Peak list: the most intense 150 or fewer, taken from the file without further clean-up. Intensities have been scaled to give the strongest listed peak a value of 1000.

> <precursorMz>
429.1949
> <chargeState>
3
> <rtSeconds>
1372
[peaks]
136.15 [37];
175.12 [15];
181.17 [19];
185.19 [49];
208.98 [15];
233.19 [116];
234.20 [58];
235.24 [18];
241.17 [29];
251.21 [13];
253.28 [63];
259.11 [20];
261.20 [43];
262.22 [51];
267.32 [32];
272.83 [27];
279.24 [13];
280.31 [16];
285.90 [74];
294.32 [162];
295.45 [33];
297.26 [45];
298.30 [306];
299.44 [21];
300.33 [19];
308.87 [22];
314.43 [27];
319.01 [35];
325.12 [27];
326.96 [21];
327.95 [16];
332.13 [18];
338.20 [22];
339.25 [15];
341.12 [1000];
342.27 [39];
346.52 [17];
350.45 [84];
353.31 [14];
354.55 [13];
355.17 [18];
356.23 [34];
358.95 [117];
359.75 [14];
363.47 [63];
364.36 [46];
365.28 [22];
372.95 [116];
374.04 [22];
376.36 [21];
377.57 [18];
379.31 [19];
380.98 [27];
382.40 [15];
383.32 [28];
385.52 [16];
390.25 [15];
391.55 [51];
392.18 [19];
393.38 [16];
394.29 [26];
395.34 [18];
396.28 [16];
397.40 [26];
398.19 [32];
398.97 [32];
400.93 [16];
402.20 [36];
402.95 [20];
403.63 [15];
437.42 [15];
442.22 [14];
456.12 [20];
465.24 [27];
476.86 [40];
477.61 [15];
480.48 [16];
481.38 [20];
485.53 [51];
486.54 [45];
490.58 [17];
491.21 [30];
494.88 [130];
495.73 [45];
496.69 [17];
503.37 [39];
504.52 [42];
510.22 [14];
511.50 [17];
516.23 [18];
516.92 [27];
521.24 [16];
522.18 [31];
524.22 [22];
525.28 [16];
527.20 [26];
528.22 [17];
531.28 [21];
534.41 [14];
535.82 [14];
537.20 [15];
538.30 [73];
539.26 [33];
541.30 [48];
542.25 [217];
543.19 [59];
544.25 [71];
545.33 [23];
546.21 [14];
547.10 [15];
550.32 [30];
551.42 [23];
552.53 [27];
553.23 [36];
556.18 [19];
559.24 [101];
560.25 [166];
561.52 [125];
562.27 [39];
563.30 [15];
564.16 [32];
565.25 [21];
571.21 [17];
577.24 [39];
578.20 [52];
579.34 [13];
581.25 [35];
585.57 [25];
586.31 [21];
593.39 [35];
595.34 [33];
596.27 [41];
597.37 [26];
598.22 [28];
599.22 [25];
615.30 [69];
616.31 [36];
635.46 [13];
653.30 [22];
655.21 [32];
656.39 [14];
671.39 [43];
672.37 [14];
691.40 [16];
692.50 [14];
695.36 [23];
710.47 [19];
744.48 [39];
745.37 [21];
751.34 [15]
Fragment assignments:
185.19,y1 +R[+10.0083]
298.30,y2 +L
542.25,y4 +ED
671.39,y5 +E
544.25,b4
615.30,b5 +A
372.95,b6 2+ +E
494.88,b8 2+ +ED
543.19,y4 13C
545.33,b4 13C
616.31,b5 13C
672.37,y5 13C
Shortlist:
1. YDHQAEEDLR[+10.0083] [0.99]
PTMs: a heavy SILAC label on R10
Chemical formula: C47[13C]6H78N12[15N]4O21
Monoisotopic mass: 1284.5610 Da
Explained intensity: 18%
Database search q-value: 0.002
Organism: Homo sapiens

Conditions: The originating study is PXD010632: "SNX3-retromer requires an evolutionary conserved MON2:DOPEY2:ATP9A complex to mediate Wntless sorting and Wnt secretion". The material is from Homo sapiens. Experimental condition: strain: RPE-1; material: cell lysate; extract: GFP nanotrap immunoprecipitation; silac channels: GFP (light), GFP-SNX3 (medium), GFP-SNX12 (heavy). enzyme=trypsin. For these measurements the instrument was LTQ Orbitrap Velos and fragmentation was done by CID. MS2 resolution: low (0.5 m/z tolerance).